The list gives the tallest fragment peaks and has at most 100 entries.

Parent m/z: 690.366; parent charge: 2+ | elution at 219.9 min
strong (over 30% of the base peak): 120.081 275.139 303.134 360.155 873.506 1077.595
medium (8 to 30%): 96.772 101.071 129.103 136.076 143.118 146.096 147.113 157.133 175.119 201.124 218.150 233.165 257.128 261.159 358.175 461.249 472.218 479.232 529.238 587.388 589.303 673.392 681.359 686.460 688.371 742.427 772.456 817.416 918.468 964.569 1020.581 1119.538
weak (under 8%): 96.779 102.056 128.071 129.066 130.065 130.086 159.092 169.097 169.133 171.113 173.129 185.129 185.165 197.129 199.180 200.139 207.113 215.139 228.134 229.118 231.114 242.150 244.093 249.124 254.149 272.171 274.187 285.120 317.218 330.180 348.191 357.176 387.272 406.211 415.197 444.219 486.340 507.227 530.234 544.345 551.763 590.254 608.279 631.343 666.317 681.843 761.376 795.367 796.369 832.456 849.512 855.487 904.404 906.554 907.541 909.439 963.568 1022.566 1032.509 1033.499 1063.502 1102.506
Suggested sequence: (+26)-EFGFTVENLVAK (90%)
Mods: an acetaldehyde adduct on the N-terminus
Calculated monoisotopic mass: 1378.7133 Da
Bond coverage: 9 of 11
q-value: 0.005
What each peak is: a2+ = 275.139, imm F = 120.081, y10+ = 1077.595, b3+ = 360.155, y8+ = 873.506, b2+ = 303.134, y9+ = 1020.581, y7+ = 772.456, y6+ = 673.392, y1-H2O+ = 129.103, y1+ = 147.113, y2+ = 218.150, VA-CO internal = 143.118, a4+ = 479.232, prec-H2O++ = 681.359, y2-NH3+ = 201.124, NL internal = 228.134, imm E = 102.056, FT-H2O internal = 231.114, y5+ = 544.345, VA internal = 171.113, EN internal = 244.093, y3+ = 317.218, FT internal = 249.124, y2-H2O+ = 200.139, y1-NH3+ = 130.086, ENL internal = 357.176, FTV-H2O internal = 330.180, b4+ = 507.227, VE internal = 229.118, b2-H2O+ = 285.120, FTV internal = 348.191, b9+ = 1063.502, a1+ = 128.071, y8-H2O+ = 855.487

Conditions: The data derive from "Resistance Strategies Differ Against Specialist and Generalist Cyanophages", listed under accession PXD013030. Sample conditions: organism: Synechococcus; treatment: cyanophage infection. Digestion: trypsin. Data were collected with HCD fragmentation on Q Exactive.